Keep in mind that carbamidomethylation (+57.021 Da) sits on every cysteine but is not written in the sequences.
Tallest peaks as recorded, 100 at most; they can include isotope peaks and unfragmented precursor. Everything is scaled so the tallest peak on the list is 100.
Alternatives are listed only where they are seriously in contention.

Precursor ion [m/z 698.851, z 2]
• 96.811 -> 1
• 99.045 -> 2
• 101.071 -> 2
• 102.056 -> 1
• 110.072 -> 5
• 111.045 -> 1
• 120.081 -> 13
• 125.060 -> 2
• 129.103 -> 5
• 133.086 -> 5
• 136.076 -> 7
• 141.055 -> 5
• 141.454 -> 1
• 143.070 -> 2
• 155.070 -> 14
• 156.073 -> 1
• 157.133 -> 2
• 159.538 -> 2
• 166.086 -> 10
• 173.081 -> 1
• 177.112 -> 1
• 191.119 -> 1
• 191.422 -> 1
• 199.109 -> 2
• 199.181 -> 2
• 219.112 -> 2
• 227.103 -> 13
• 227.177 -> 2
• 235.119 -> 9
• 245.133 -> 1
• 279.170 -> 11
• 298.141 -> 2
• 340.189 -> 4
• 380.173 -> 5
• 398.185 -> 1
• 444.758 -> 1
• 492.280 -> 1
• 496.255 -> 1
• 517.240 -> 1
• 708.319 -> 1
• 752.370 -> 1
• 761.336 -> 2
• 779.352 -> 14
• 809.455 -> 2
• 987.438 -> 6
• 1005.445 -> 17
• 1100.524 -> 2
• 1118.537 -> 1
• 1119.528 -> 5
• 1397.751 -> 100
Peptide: HPYFYAPELLF
Estimated probability: 99%
Modifications: none | Calculated mass: 1395.6863 Da | Explained intensity: 37% | Protein: Albumin (ALB, P02768) | Organism: Homo sapiens | Cleavage: one end was not made by the enzyme
Ions assigned:
ion	m/z
imm E	102.06
imm H	110.07
imm F	120.08
imm Y	136.08
y(1)	166.09
b(2)	235.12
y(2)	279.17
int(APE)	298.14
int(PEL)	340.19
b(3)-18	380.17
b(3)	398.19
b(5)	708.32
b(6)-18	761.34
b(6)	779.35
b(8)-18	987.44
b(8)	1005.45
b(9)-18	1100.52
b(9)	1118.54

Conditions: The specimen is from Homo sapiens. CSF 50 ul, RapigestSF denaturation, DTT reduction, IAM alkylation, overnight trypsin digestion, desalting; nanoLC (EASY-nLC 1000) Q Exactive Plus, 120 min gradient, DDA HCD. The sample: material: cerebrospinal fluid. Enzyme: trypsin. The software merged each recognised isotope cluster into one peak at charge 1.